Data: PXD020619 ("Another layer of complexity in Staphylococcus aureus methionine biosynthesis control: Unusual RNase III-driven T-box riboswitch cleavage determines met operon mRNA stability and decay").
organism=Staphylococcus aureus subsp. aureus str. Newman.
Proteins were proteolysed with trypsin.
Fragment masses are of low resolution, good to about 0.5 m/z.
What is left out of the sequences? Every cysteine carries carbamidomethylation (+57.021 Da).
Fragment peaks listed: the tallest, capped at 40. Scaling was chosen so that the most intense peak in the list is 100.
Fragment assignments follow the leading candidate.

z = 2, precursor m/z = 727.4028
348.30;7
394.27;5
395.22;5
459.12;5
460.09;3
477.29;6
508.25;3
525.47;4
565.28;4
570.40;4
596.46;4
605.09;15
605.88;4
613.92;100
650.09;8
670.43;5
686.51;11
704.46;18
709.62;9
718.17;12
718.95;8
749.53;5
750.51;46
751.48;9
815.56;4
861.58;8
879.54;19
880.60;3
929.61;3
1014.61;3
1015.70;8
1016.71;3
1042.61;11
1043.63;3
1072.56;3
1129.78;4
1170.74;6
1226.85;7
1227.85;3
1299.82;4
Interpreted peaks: y4 525.47, y6 750.51, y7 879.54, y8 1015.70, y9 1129.78, y10 1226.85, y10 2+ 613.92, y11 2+ 670.43, b7 704.46, b9 929.61, b10 1042.61, b11 1170.74, b12 1299.82, y3-H2O 394.27, y3-NH3 395.22, y7-H2O 861.58, y10-H2O 2+ 605.09, b7-H2O 686.51, a10 1014.61, prec-H2O 2+ 718.17, y6 iso1 751.48, y7 iso1 880.60, y8 iso1 1016.71, b10 iso1 1043.63, y10 iso1 1227.85
Best candidate: GGLPNK(+8)EPQIQEK(+8) [confident, 99%]
Modified residues: a heavy SILAC label on K6 and a heavy SILAC label on K13 | Chemical formula: C50[13C]12H104N14[15N]4O21 | Mass error: +0.2 ppm | Explained intensity: 81% | Bonds covered: 10 of 12 | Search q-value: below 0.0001 | Source protein: Isoleucine--tRNA ligase (ileS, A6QG93) | Residues the ladder does not order: P8-Q9